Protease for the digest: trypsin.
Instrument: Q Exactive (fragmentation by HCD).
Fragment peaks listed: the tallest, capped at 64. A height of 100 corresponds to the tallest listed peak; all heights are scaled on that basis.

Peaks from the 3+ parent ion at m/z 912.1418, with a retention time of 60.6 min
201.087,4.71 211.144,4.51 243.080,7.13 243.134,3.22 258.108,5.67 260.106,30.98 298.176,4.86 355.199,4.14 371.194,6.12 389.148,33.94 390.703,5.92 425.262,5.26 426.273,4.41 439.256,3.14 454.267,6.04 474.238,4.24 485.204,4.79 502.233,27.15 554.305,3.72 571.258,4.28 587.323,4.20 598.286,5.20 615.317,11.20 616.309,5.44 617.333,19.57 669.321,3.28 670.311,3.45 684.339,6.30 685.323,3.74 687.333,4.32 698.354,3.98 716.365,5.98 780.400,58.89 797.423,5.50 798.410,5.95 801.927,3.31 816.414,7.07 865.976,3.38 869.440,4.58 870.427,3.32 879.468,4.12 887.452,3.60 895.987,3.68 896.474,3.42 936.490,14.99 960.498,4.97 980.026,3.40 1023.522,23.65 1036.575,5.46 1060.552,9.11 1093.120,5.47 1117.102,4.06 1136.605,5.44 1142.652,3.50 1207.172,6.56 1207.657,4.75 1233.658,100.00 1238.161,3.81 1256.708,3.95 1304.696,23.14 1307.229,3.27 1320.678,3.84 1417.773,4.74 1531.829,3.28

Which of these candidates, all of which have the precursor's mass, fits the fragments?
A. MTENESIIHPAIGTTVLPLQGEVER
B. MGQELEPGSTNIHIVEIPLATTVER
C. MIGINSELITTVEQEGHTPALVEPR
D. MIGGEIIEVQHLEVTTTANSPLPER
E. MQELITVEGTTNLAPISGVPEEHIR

E (MQELITVEGTTNLAPISGVPEEHIR).

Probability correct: 99%
Matched peaks:
- 211.144: int. PI
- 243.080: b2-NH3+
- 243.134: int. EL
- 258.108: int. QE
- 260.106: b2+
- 298.176: int. PIS
- 355.199: int. PISG
- 371.194: int. QEL
- 389.148: b3+
- 390.703: y6++
- 425.262: y3+
- 454.267: int. PISGV
- 474.238: a4+
- 485.204: b4-NH3+
- 502.233: b4+
- 554.305: y4+
- 587.323: a5+
- 598.286: b5-NH3+
- 615.317: b5+
- 617.333: y11++
- 698.354: b6-H2O+
- 716.365: b6+
- 780.400: y6+
- 797.423: b7-H2O+
- 798.410: b7-NH3+
- 879.468: y7+
- 887.452: y17-NH3++
- 936.490: y8+
- 960.498: y18++
- 1023.522: y9+
- 1060.552: y20++
- 1117.102: y21++
- 1136.605: y10+
- 1233.658: y11+
- 1238.161: y23++
- 1304.696: y12+
- 1417.773: y13+
- 1531.829: y14+